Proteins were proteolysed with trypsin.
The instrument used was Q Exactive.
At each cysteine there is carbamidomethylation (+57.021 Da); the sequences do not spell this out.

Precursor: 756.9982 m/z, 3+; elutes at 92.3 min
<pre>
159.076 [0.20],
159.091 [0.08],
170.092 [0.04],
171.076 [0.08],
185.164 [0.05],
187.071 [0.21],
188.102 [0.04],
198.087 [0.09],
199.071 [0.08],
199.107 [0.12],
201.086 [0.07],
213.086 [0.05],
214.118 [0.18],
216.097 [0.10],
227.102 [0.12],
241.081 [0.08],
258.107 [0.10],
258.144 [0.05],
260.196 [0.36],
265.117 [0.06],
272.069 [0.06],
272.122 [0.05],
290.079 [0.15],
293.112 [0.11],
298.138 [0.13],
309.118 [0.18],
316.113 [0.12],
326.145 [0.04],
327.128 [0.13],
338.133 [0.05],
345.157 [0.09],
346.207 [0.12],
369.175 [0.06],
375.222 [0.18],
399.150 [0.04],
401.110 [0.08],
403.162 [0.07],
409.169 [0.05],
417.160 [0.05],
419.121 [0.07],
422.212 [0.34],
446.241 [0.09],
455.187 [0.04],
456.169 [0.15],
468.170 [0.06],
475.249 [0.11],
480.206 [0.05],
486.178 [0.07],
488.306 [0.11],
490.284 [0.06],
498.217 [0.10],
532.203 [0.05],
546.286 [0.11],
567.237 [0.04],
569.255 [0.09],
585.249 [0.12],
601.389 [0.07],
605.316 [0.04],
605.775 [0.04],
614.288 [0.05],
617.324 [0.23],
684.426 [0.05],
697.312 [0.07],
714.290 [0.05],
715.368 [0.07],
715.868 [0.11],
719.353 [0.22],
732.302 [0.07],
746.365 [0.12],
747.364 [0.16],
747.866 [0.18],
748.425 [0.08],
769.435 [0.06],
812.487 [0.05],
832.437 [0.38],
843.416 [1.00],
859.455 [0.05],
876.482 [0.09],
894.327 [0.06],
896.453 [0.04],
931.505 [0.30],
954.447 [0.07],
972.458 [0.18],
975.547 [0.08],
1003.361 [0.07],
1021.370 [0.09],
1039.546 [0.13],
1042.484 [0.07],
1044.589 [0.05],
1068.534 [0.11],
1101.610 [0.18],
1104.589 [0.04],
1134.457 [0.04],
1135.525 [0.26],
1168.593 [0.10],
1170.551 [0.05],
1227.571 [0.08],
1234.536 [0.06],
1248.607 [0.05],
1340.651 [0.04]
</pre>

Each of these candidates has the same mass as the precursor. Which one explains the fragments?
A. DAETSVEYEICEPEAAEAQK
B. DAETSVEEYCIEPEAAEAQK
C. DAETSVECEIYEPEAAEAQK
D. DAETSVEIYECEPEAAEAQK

DAETSVECEIYEPEAAEAQK (C). Match counts for b and y ions: 12 for A, 12 for B, 16 for C and 12 for D.

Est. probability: 99%
Assigned peaks: 346.207 (y3), 475.249 (y4), 546.286 (y5), 617.324 (y6), 746.365 (y7), 843.416 (y8), 422.212 (y8++), 972.458 (y9), 1135.525 (y10), 1248.607 (y11), 187.071 (b2), 316.113 (b3), 417.160 (b4), 732.302 (b7), 1021.370 (b9), 1134.457 (b10), 258.144 (y2-NH3), 954.447 (y9-H2O), 399.150 (b4-H2O), 486.178 (b5-H2O), 585.249 (b6-H2O), 714.290 (b7-H2O), 1003.361 (b9-H2O), 159.076 (a2), 272.122 (int. EAA), 298.138 (int. PEA), 369.175 (int. PEAA), 401.110 (int. ECE-H2O), 403.162 (int. CEI), 419.121 (int. ECE), 498.217 (int. PEAAE), 532.203 (int. ECEI), 569.255 (int. PEAAEA)